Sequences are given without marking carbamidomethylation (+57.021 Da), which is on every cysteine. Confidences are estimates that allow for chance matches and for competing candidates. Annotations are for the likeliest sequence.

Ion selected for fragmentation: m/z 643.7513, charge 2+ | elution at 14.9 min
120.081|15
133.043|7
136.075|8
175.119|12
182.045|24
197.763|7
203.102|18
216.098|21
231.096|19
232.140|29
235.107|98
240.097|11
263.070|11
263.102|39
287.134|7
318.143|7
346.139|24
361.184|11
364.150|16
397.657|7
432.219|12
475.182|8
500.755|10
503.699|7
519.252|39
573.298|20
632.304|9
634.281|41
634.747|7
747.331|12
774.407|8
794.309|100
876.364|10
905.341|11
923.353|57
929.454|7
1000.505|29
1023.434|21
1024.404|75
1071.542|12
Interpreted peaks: 175.119 (y_1); 232.140 (y_2); 361.184 (y_3); 432.219 (y_4); 519.252 (y_5); 634.281 (y_6); 794.309 (y_7); 397.657 (y_7 2+); 923.353 (y_8); 1024.404 (y_9); 263.102 (b_2); 364.150 (b_3); 905.341 (y_8-H2O); 503.699 (y_9-H2O 2+); 346.139 (b_3-H2O); 475.182 (b_4-H2O); 235.107 (a_2); 634.747 (p-H2O 2+); 203.102 (internal TE-CO); 231.096 (internal TE); 120.081 (Imm-F); 133.043 (Imm-C(cam))
Hits:
#1 DFTECDSAEGR (prob. 0.99)
Mods: only the fixed ones; Molecular formula: C50H75N15O23S; Backbone bonds with an ion: 9 of 10; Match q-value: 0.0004; Measured neutral mass: 1285.488 Da; Peptide ends: one end was not made by the enzyme

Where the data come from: Proteins were proteolysed with trypsin. Spectra were acquired by HCD fragmentation.